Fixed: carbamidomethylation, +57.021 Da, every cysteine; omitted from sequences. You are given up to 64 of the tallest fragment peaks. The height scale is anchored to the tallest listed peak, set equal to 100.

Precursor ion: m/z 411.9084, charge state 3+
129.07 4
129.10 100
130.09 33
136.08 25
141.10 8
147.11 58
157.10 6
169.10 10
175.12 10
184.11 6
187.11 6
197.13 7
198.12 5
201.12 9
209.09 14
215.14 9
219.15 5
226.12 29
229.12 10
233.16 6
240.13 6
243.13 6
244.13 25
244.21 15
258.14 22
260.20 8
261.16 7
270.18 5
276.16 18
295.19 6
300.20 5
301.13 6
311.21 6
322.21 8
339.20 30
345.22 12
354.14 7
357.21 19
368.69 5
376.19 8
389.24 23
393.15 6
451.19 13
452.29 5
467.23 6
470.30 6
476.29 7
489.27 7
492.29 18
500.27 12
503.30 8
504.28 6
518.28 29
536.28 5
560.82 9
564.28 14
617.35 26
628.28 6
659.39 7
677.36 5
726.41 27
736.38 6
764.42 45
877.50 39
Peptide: IDKLFVELEK
Probability: 99%
PTMs: none
Molecular formula: C58H96N12O17
Calculated mass: 1232.7016 Da
Error: +1.4 ppm
Bond coverage: 8 of 9
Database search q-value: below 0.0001
Source protein: Proteasome regulatory subunit, putative (EHI_054230, C4M6T7)
Residues the ladder does not order: F5-V6
Matched peaks: y1-H2O 129.10; y1 147.11; y6 764.42; y7 877.50; y1-NH3 130.09; b3-H2O 339.20; y4 518.28; parent(2+) 617.35; DK internal 244.13; y3 389.24; y2-H2O 258.14; b3 357.21; y2 276.16; y4-H2O 500.27; b2 229.12; EL-CO internal 215.14; y9(2+) 560.82; a2 201.12; FVE internal 376.19; y8(2+) 503.30; LFVE internal 489.27; LF internal 261.16; b4 470.30; DKLF internal 504.28; EL internal 243.13; LF-CO internal 233.16; b4-H2O 452.29

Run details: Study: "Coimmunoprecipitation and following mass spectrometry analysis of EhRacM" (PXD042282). Sampled organism(s): Entamoeba histolytica HM-1:IMSS. Conditions of this sample: strain: HM-1:IMSS; material: trophozoites; genotype: HA-EhRacM overexpression; treatment: DSP crosslinking; medium: BIS medium; extract: anti-HA co-immunoprecipitation eluate. Digestion was done with trypsin. Tandem mass spectra were obtained on Orbitrap Fusion Lumos.